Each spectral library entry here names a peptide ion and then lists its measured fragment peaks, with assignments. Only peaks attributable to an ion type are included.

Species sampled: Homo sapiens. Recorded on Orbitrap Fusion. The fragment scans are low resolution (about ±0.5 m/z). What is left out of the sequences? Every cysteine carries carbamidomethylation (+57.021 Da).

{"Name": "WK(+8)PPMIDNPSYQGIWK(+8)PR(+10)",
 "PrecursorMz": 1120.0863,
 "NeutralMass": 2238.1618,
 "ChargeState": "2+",
 "peak_list": [[282.17, 49, "y2"], [306.14, 38, "b2-NH3"], [323.16, 15, "b2"], [418.21, 21, "y3"], [604.35, 22, "y4"], [774.45, 25, "y6"], [902.49, 35, "y7"], [910.64, 84, "y15++"], [911.39, 30, "b15++"], [959.19, 1000, "y16++"], [1027.06, 28, "y17++"], [1065.56, 17, "y8"], [1066.44, 15, "y8 M+1"], [1152.54, 21, "y9"], [1231.56, 17, "y10-H2O"], [1249.57, 153, "y10"], [1250.62, 106, "y10 M+1"], [1363.59, 109, "y11"], [1364.55, 73, "y11 M+1"], [1460.65, 19, "y12-H2O"], [1478.60, 39, "y12"], [1479.65, 44, "y12 M+1"], [1591.72, 21, "y13"], [1592.73, 23, "y13 M+1"], [1819.72, 35, "y15"], [1820.71, 43, "y15 M+1"], [1916.81, 26, "y16"], [1917.75, 33, "y16 M+1"]]}
Confidence: 99%

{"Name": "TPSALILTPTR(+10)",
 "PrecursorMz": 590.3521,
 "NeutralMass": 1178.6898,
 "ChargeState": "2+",
 "peak_list": [[171.09, 483, "a2"], [185.04, 1000, "y1"], [199.14, 565, "b2"], [268.12, 304, "b3-H2O or y2-H2O"], [357.17, 365, "b4"], [484.34, 601, "y4"], [581.58, 450, "precursor-H2O++"], [597.35, 895, "y5"], [710.41, 998, "y6"], [711.39, 428, "y6 M+1"], [823.50, 536, "y7"], [894.52, 314, "y8 or b9"], [981.56, 700, "y9"], [982.50, 376, "y9 M+1"]]}
Confidence: 99%

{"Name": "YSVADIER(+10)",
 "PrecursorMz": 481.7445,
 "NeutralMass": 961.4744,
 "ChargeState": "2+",
 "peak_list": [[167.08, 87, "y1-H2O"], [185.10, 750, "y1"], [223.07, 679, "a2"], [233.08, 268, "b2-H2O"], [251.08, 423, "b2"], [296.12, 150, "y2-H2O"], [314.17, 92, "y2"], [332.20, 123, "b3-H2O"], [409.21, 85, "y3-H2O"], [427.21, 739, "y3"], [428.17, 102, "y3 M+1"], [542.26, 406, "y4"], [543.30, 92, "y4 M+1"], [613.29, 1000, "y5"], [614.21, 295, "y5 M+1"], [712.36, 685, "y6"], [713.37, 309, "y6 M+1"], [781.32, 89, "y7-H2O"], [799.35, 831, "y7"], [800.28, 334, "y7 M+1"]]}
Confidence: 99%

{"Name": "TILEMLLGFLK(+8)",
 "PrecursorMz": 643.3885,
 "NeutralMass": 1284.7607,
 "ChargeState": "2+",
 "peak_list": [[120.05, 114, "imm F"], [137.12, 95, "y1-H2O"], [155.07, 63, "y1"], [187.11, 1000, "a2"], [215.12, 402, "b2"], [268.21, 73, "y2"], [328.11, 57, "b3"], [415.25, 96, "y3"], [472.28, 178, "y4"], [473.23, 34, "y4 M+1"], [570.24, 34, "b5-H2O"], [585.25, 110, "y5"], [586.23, 35, "y5 M+1"], [698.44, 99, "y6"], [829.48, 169, "y7"], [830.53, 67, "y7 M+1"], [940.49, 35, "y8-H2O"], [958.46, 171, "y8"], [959.47, 98, "y8 M+1"], [1071.52, 322, "y9"], [1072.55, 182, "y9 M+1"]]}
Confidence: 99%

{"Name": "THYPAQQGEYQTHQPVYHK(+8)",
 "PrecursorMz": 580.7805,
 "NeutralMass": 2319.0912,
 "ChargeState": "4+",
 "peak_list": [[228.15, 102, "y3++"], [239.10, 613, "b2"], [250.19, 89, "b4++"], [285.71, 124, "b5++"], [292.19, 320, "y2"], [384.19, 97, "b3-H2O"], [402.21, 1000, "b3"], [403.22, 240, "b3 M+1"], [455.30, 195, "y3"], [480.35, 317, "y11+++"], [499.28, 159, "b4"], [554.28, 142, "y4"], [570.26, 570, "b5"], [571.41, 267, "b5 M+1"], [633.40, 92, "y5-H2O"], [651.40, 446, "y5"], [654.86, 192, "y10++"], [698.35, 182, "b6"], [719.46, 97, "y11++"], [747.99, 221, "y12++"], [762.42, 172, "y6-NH3 or b13-H2O++"], [916.49, 132, "y7"], [1017.50, 160, "y8"]]}
Confidence: 99%